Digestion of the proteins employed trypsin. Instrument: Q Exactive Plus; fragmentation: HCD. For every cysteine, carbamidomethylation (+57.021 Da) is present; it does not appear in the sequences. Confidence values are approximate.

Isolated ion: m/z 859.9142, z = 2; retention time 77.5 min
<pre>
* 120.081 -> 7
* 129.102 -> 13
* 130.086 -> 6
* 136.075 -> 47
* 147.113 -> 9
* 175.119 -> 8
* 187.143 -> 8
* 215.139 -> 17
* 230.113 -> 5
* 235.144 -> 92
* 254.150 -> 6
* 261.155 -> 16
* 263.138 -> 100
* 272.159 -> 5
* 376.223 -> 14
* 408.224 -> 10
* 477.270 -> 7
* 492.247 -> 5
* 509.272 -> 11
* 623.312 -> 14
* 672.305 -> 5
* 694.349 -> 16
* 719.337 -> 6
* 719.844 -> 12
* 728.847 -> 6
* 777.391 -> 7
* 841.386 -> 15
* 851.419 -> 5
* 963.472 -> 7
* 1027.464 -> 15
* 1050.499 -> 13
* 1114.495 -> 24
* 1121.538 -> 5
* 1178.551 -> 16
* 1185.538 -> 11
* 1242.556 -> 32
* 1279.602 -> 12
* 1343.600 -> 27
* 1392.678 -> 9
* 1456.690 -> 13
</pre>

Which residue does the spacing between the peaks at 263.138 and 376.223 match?
Delta = 113.085; match: leucine or isoleucine (L/I) (residue mass 113.084).

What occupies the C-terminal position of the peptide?
Lysine [K].

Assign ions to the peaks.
{"y1": 147.113, "y2": 261.155, "y3": 408.224, "y4": 509.272, "y5": 623.312, "y6": 694.349, "y7": 841.386, "y8": 1027.464, "y9": 1114.495, "y10": 1185.538, "y11": 1242.556, "y12": 1343.600, "y12++": 672.305, "y13": 1456.690, "y13++": 728.847, "b2": 263.138, "b3": 376.223, "b4": 477.270, "y1-H2O": 129.102, "y1-NH3": 130.086, "y4-NH3": 492.247, "y7-CH4SO": 777.391, "y8-CH4SO": 963.472, "y9-CH4SO": 1050.499, "y10-CH4SO": 1121.538, "y11-CH4SO": 1178.551, "y12-CH4SO": 1279.602, "y13-H2O++": 719.844, "a2": 235.144, "int(LT-CO)": 187.143, "int(LT)": 215.139, "int(TGA)": 230.113, "int(LTG-H2O)": 254.150, "int(LTG)": 272.159, "immonium F": 120.081, "immonium Y": 136.075}

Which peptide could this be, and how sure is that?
{"YVLTGASWM(+15.99)ANTFNK": "99%"}

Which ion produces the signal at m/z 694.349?
The ion at m/z 694.349 is y6, corresponding to the last 6 residues (ANTFNK), charge 1+.

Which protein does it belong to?
RRM domain-containing protein (AXG93_2528s1180, A0A176WQD7), residues 325 to 339 (other genes whose proteins hold it: 1).